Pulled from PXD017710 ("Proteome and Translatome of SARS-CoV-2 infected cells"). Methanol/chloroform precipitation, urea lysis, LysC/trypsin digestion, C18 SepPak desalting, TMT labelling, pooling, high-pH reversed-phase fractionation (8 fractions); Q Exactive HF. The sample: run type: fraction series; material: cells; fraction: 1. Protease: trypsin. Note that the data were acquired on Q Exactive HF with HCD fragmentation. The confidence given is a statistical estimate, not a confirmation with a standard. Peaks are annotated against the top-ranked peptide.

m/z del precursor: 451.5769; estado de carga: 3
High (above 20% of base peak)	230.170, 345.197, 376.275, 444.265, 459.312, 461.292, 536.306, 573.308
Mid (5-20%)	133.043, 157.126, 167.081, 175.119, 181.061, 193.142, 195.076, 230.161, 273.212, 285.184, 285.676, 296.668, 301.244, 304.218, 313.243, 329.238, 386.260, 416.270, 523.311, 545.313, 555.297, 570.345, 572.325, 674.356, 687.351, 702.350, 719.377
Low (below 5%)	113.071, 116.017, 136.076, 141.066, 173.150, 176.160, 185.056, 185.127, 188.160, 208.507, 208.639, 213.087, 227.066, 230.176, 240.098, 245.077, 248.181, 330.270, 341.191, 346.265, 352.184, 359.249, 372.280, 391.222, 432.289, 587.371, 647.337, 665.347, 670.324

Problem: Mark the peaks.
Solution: {"y1": 376.28, "y2": 523.31, "b1": 329.24, "b2": 444.27, "b3": 573.31, "b4": 702.35, "y1-NH3": 359.25, "y2-CH4SO": 459.31, "y3-CH4SO": 587.37, "b3-H2O": 555.30, "a1": 301.24, "a2": 416.27, "a3": 545.31, "a4": 674.36, "int. DE-H2O": 227.07, "int. DE": 245.08, "whole tag": 230.17}

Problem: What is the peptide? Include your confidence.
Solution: [+229.1629]-VDEEQM[+15.9949]K[+229.1629], very high, 99%

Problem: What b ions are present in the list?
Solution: b1, b2, b3 and b4.

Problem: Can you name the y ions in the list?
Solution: y1 and y2.

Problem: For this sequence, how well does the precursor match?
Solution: The theoretical m/z is 451.5759, which gives an error of +2.2 ppm.